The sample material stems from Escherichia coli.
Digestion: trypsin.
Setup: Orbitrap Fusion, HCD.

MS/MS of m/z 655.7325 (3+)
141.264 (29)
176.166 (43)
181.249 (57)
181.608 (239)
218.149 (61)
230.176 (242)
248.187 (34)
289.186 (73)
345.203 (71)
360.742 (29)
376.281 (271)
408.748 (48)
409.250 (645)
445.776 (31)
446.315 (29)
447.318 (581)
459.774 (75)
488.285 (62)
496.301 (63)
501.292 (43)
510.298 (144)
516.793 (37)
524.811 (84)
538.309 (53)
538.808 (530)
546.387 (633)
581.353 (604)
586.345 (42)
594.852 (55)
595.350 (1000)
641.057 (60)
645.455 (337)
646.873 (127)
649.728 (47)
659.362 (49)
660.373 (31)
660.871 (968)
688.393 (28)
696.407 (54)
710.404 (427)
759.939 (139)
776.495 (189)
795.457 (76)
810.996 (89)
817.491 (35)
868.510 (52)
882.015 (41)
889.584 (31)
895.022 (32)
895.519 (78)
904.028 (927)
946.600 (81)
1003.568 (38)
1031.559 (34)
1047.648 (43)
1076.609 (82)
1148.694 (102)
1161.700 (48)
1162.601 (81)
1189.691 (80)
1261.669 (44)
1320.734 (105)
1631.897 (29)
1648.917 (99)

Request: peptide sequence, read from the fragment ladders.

In neutral form, the 3+ precursor at m/z 655.7325 has a mass of 1964.176 Da.

Here is the y series, read from the C-terminus and starting from water plus a proton (19.018):
y1 376.281: +357.263 = K(+229.16)
y2 447.318: +71.037 = A
y3 546.387: +99.069 = V
y4 645.455: +99.068 = V
y5 776.495: +131.040 = M
y6 889.584: +113.089 = L/I
y7 946.600: +57.016 = G
y8 1047.648: +101.048 = T
y9 1148.694: +101.046 = T
Delta mass, final y ion to intact peptide (MH+): 816.49 = a stretch of undetermined residues

b ions, from the N-terminus, starting at a proton (1.007):
b1 345.203: +344.196 = D with the terminal +229.16
b3 817.491: +472.288 = a gap that may be D + K(+229.16) (this step gives no order)
b(n) 1076.609: +259.118 = a gap that may be C(+57.02) + V, or M + Q (this step gives no order)
b(n) 1189.691: +113.082 = L/I
b(n) 1320.734: +131.043 = M

Combined: [+229.1629]-D<472.288>TTGLMVVAK[+229.1629]. These steps give only the mass of each gap. I and L are not distinguished.

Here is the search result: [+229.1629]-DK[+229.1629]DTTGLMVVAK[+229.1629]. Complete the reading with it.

472.288 = K[+229.1629]D (calculated 472.285)
Its calculated mass is 1964.158 Da, and the precursor gives 1964.176.

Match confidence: high
Labelled peaks: 595.350 = b_7^2; 660.871 = b_8^2; 409.250 = b_3^2; 546.387 = y_3; 447.318 = y_2; 538.808 = b_6^2; 710.404 = b_9^2; 645.455 = y_4; 376.281 = y_1; 776.495 = y_5; 510.298 = b_5^2; 759.939 = b_10^2; 1320.734 = b_8; 1148.694 = y_9; 810.996 = y_11^2; 1076.609 = b_6; 946.600 = y_7; 1189.691 = b_7; 795.457 = b_11^2; 459.774 = b_4^2; 345.203 = b_1; 1161.700 = a_7; 649.728 = precursor-H2O^3; 1047.648 = y_8; 501.292 = b_5-H2O^2; 586.345 = b_7-H2O^2; 817.491 = b_3; 889.584 = y_6